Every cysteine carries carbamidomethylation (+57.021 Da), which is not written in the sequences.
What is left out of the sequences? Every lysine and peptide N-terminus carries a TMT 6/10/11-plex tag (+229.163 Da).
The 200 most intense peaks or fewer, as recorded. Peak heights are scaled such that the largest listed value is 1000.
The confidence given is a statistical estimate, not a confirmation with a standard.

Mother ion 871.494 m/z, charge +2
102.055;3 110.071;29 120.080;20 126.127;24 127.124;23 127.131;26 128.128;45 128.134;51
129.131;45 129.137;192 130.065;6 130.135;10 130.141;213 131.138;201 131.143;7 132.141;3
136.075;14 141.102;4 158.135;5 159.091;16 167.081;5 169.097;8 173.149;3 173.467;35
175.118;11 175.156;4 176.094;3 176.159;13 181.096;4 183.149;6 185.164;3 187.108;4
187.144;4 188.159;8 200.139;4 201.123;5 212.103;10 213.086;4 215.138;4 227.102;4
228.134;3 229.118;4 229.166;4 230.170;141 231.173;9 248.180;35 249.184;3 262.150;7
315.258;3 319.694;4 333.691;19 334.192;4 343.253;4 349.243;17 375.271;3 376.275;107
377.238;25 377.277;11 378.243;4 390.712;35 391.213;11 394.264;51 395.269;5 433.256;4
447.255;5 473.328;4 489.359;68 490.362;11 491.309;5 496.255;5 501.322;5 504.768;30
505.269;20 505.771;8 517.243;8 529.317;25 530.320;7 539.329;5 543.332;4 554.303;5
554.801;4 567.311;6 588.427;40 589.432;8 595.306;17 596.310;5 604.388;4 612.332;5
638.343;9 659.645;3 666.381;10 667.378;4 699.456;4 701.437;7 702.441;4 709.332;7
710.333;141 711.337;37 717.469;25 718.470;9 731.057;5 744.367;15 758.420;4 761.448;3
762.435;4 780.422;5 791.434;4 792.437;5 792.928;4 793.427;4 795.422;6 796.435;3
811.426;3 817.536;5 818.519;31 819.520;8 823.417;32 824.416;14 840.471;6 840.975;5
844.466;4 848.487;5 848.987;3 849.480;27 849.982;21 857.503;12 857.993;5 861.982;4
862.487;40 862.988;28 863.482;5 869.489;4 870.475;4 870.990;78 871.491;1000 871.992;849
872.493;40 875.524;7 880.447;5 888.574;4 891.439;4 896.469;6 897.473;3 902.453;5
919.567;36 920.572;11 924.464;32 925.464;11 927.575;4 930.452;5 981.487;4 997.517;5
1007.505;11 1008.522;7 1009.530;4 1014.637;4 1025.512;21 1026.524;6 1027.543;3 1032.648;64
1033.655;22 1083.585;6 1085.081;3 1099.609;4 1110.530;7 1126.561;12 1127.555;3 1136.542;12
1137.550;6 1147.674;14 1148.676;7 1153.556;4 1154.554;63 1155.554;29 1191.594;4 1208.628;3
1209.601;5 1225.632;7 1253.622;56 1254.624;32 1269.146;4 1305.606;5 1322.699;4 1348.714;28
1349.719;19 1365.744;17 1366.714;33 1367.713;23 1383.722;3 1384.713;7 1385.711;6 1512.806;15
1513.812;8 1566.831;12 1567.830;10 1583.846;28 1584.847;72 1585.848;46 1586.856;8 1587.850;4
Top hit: FW[+31.9898]DLTTEVLK, probability 90%
Modifications: dioxidation on W2
Calculated monoisotopic mass: 1740.9704 Da
Intensity explained: 78%
Source protein: Putative nitroreductase family protein (CTHT_0068060, G0SGZ0)
Location: 67-76
Precursor neutral mass: 1740.973 Da
Explained peaks:
E immonium: 102.055
F immonium: 120.080
tag reporter: 126.127
tag reporter: 127.124
tag reporter: 127.131
tag reporter: 128.128
tag reporter: 128.134
tag reporter: 129.131
tag reporter: 129.137
tag reporter: 130.135
tag reporter: 130.141
tag reporter: 131.138
tag reporter: 131.143
tag reporter 13C: 132.141
W immonium: 159.091
internal-LT-28: 187.144
internal-DL-28: 201.123
internal-LT: 215.138
internal-DL: 229.118
whole tag: 230.170
whole tag 13C: 231.173
a1: 349.243
y1: 376.275
b1: 377.238
y1 13C: 377.277
b1 13C: 378.243
y2: 489.359
y2 13C: 490.362
a2: 567.311
y3: 588.427
y3 13C: 589.432
b2: 595.306
b2 13C: 596.310
y4-18: 699.456
b3: 710.333
b3 13C: 711.337
y4: 717.469
y4 13C: 718.470
a4: 795.422
y5: 818.519
y5 13C: 819.520
b4: 823.417
b4 13C: 824.416
parent-18^2: 862.487
parent-18^2 13C: 862.988
parent^2: 871.491
parent^2 13C: 871.992
parent^2 13C2: 872.493
a5: 896.469
a5 13C: 897.473
y6: 919.567
y6 13C: 920.572
b5: 924.464
b5 13C: 925.464
a6: 997.517
b6-18: 1007.505
y7-18: 1014.637
b6: 1025.512
b6 13C: 1026.524
y7: 1032.648
y7 13C: 1033.655
a7: 1126.561
a7 13C: 1127.555
b7-18: 1136.542
b7-18 13C: 1137.550
y8: 1147.674
y8 13C: 1148.676
b7: 1154.554
b7 13C: 1155.554
a8: 1225.632
b8: 1253.622
b8 13C: 1254.624
y9: 1365.744
b9: 1366.714
b9 13C: 1367.713

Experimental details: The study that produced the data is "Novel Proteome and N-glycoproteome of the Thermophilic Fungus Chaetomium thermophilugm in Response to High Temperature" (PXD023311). Sample species: Thermochaetoides thermophila. Proteins were cut into peptides with trypsin. MS instrument: Q Exactive Plus | fragmentation: HCD.